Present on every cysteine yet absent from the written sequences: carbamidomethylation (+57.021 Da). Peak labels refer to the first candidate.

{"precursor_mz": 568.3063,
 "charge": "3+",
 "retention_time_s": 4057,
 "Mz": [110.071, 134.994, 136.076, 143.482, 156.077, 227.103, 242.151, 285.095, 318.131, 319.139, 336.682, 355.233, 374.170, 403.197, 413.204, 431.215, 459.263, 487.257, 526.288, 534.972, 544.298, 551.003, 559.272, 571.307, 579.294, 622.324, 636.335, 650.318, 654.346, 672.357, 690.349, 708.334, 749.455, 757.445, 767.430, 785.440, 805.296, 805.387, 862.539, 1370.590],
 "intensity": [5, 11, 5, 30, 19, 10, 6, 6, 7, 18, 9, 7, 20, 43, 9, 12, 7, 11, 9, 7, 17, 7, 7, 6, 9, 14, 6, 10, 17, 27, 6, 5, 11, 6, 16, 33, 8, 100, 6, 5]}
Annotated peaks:
y1 +H: 156.08
y2 +Y: 319.14
y4 +FL: 579.29
y5 +E: 708.33
y6 +P: 805.39
y6 2+: 403.20
b3 +TDT: 318.13
b4 +I: 431.22
b5 +I: 544.30
b6 +Q: 672.36
b7 +L: 785.44
y9-H2O 2+: 571.31
b4-H2O: 413.20
b5-H2O: 526.29
b6-H2O: 654.35
b7-H2O: 767.43
a7: 757.45
int PE: 227.10
int IQ: 242.15
int IIQ: 355.23
int PEF: 374.17
int LPEF: 487.26
int PEFLY: 650.32
imm H: 110.07
imm Y: 136.08
Likeliest peptide: TDTIIQLLPEFLYH
Match confidence: secure
Molecular formula: C81H123N17O23; Theoretical neutral mass: 1701.8978 Da; Precursor error: -0.4 ppm; Bonds covered: 10 of 13; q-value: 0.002; Protein: Condensin complex subunit 1 (dpy-28, Q9U2M1); Position in protein: 1268-1281; Organism: Caenorhabditis elegans; Precursor neutral mass: 1701.897 Da

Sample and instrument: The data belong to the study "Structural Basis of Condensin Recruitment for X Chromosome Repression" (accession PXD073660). This one is from Caenorhabditis elegans. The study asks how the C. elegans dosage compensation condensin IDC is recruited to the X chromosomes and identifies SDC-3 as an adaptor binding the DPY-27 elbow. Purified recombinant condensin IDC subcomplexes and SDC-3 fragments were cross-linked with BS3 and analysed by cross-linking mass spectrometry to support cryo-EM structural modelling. Sample conditions: treatment: BS3 cross-linking; dose: 0.5 mM BS3; extract: in-gel trypsin digest of cross-linked bands. Digestion protease: trypsin. The data come from Orbitrap Ascend.